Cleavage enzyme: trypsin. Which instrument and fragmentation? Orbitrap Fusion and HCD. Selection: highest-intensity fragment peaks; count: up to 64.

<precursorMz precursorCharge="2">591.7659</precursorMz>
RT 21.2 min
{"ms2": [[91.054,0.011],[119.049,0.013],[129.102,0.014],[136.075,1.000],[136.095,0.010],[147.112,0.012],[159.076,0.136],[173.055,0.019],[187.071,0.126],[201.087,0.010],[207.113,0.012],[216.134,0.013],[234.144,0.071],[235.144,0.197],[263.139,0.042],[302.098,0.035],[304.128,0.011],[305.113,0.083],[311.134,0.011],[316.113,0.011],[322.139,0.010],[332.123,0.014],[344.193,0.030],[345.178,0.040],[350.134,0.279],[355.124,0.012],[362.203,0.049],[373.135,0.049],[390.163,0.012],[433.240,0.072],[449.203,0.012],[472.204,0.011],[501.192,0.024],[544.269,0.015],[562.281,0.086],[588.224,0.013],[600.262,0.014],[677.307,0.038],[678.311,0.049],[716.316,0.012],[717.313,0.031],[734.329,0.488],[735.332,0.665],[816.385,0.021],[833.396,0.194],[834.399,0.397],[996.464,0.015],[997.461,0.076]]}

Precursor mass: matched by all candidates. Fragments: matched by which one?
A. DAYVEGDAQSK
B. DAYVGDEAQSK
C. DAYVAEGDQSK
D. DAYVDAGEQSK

B: DAYVGDEAQSK.

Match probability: 99%
Fragment ions:
147.112: y1
234.144: y2
362.203: y3
433.240: y4
562.281: y5
677.307: y6
734.329: y7
833.396: y8
996.464: y9
187.071: b2
350.134: b3
449.203: b4
129.102: y1-H2O
216.134: y2-H2O
344.193: y3-H2O
345.178: y3-NH3
544.269: y5-H2O
716.316: y7-H2O
332.123: b3-H2O
159.076: a2
322.139: a3
173.055: internal-GD
201.087: internal-EA
235.144: internal-YV-CO
263.139: internal-YV
302.098: internal-GDE
316.113: internal-DEA
373.135: internal-GDEA
136.075: imm(Y)